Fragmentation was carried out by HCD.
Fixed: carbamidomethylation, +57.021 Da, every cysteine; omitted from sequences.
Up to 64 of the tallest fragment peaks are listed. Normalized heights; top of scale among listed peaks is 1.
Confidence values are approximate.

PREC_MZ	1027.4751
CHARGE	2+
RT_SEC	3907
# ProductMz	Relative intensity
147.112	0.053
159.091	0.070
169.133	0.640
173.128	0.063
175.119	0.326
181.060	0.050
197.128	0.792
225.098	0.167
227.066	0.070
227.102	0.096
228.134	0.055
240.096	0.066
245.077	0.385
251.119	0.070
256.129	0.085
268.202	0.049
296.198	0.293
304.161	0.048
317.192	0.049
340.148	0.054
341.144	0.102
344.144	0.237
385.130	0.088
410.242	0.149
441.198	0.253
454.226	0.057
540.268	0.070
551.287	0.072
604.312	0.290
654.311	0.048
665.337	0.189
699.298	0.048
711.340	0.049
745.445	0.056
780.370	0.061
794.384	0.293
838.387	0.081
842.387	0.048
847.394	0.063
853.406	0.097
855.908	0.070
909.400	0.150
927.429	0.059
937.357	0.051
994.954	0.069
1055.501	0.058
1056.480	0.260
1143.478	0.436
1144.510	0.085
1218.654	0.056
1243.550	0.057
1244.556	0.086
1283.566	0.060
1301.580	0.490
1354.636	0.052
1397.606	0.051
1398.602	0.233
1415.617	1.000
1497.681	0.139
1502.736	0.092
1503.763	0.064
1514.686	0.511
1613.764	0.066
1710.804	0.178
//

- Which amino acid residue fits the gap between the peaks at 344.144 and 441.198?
  Spacing 97.054 -> proline (P), residue mass 97.053.

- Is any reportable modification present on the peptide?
  None to report.

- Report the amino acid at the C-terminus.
  R, arginine.

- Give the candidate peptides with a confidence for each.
  EDVPVVNGTSFDENSFAAR
Match confidence: secure, 99%
Other contenders: none

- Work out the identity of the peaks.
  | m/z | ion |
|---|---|
| 169.133 | internal VP-CO |
| 175.119 | y1 |
| 197.128 | internal VP |
| 227.066 | b2-H2O |
| 245.077 | b2 |
| 296.198 | internal VPV |
| 317.192 | y3 |
| 344.144 | b3 |
| 410.242 | internal PVVN |
| 441.198 | b4 |
| 540.268 | b5 |
| 551.287 | y5 |
| 665.337 | y6 |
| 699.298 | y13-H2O++ |
| 794.384 | y7 |
| 847.394 | y16-NH3++ |
| 855.908 | y16++ |
| 909.400 | y8 |
| 1056.480 | y9 |
| 1243.550 | b12-NH3 |
| 1244.556 | y11 |
| 1283.566 | y12-H2O |
| 1301.580 | y12 |
| 1397.606 | y13-H2O |
| 1398.602 | y13-NH3 |
| 1415.617 | y13 |
| 1497.681 | y14-NH3 |
| 1514.686 | y14 |
| 1613.764 | y15 |
| 1710.804 | y16 |

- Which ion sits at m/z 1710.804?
  The ion y16 gives the peak at m/z 1710.804; it corresponds to the last 16 residues (PVVNGTSFDENSFAAR), charge 1+.

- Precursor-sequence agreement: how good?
  Error -1.6 ppm vs. calculated m/z 1027.4767.